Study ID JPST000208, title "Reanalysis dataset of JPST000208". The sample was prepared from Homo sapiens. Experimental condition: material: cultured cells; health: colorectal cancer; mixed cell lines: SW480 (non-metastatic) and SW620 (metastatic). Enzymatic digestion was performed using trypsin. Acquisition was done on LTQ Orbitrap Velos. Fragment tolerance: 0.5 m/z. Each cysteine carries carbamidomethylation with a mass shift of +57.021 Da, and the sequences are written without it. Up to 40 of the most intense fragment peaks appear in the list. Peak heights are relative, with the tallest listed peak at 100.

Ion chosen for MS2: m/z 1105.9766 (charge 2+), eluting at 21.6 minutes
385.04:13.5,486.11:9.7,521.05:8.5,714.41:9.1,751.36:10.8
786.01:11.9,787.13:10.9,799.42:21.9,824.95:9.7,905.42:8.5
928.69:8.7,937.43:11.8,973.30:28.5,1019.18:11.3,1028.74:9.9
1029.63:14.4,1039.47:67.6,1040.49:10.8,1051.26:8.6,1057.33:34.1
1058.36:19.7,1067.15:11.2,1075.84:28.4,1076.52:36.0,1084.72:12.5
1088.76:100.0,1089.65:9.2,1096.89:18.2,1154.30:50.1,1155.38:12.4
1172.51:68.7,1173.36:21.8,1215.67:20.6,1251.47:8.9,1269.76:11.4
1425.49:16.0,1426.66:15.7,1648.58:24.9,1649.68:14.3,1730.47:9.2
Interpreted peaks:
1039.47 → y8+
1154.30 → y9+ +D
1425.49 → y11+ +RD
973.30 → y15++
786.01 → b6+
1057.33 → b8+ +RD
1172.51 → b9+ +D
1648.58 → b13+
824.95 → b13++
1251.47 → y10-H2O+
385.04 → b3-H2O+
1096.89 → precursor-H2O++
1040.49 → y8+ M+1
1058.36 → b8+ M+1
1173.36 → b9+ M+1
1426.66 → y11+ M+1
1649.68 → b13+ M+1
Peptide matches:
* HQHMHDRDDLYAEQMER [probable, 90%]
Modifications: none | Chemical formula: C90H135N31O31S2 | Theoretical neutral mass: 2209.9382 Da | Bonds covered: 5 of 16 | Protein match: FACT complex subunit SPT16 (SUPT16H, Q9Y5B9) | Precursor neutral mass: 2209.939 Da | Residues whose order the peaks leave open: H1-Q2, H3-D6, R7-D8, L10-E13, Q14-R17